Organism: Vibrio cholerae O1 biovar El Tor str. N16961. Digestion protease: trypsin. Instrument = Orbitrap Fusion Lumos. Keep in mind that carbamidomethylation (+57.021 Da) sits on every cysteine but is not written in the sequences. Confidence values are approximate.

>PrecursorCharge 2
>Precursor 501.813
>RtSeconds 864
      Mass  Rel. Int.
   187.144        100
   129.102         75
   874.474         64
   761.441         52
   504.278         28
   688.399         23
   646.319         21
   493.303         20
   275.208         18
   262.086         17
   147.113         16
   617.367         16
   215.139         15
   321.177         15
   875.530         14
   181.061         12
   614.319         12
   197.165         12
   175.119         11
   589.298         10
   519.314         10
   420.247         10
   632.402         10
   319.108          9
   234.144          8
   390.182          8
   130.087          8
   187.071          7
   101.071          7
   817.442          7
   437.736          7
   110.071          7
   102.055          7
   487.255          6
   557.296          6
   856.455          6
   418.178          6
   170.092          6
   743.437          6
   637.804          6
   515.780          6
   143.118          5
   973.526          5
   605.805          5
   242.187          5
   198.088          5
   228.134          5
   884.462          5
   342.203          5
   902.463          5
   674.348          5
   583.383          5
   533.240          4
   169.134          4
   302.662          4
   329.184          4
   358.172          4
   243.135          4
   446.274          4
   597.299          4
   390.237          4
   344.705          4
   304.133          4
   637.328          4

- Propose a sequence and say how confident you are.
  KIEIVVSSK
Est. probability: 99%

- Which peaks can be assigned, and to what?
  102.055 imm E, 129.102 y(1)-H2O, 130.087 y(1)-NH3, 147.113 y(1), 234.144 y(2), 242.187 b(2), 321.177 y(3), 342.203 internal EIV, 420.247 y(4), 493.303 parent-NH3(2+), 519.314 y(5), 583.383 b(5), 632.402 y(6), 743.437 y(7)-H2O, 761.441 y(7)

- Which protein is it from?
  RfbG protein (VC_0245, Q9KVA4), residues 43 to 51.

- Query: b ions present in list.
  b2 and b5.